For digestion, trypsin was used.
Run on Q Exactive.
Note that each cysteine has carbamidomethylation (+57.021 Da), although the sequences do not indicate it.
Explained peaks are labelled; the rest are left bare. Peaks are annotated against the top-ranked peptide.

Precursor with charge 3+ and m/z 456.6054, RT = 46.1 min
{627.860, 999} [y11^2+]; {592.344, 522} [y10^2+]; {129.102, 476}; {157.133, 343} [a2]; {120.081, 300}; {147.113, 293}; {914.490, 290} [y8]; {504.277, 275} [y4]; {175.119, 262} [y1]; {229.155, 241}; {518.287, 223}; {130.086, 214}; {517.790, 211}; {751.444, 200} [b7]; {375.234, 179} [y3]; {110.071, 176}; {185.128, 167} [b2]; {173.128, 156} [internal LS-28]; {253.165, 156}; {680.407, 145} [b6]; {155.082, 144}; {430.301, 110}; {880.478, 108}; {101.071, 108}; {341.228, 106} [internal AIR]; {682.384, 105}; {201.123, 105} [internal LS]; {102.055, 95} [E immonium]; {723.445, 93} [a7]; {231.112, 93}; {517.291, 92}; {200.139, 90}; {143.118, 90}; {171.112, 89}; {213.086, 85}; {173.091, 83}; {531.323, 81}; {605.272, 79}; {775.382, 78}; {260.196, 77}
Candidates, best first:
#1 IAIRPEAIELSR [99%]
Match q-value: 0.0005; Order not fixed by the main ion series: I3-R4, P5-E6, L10-S11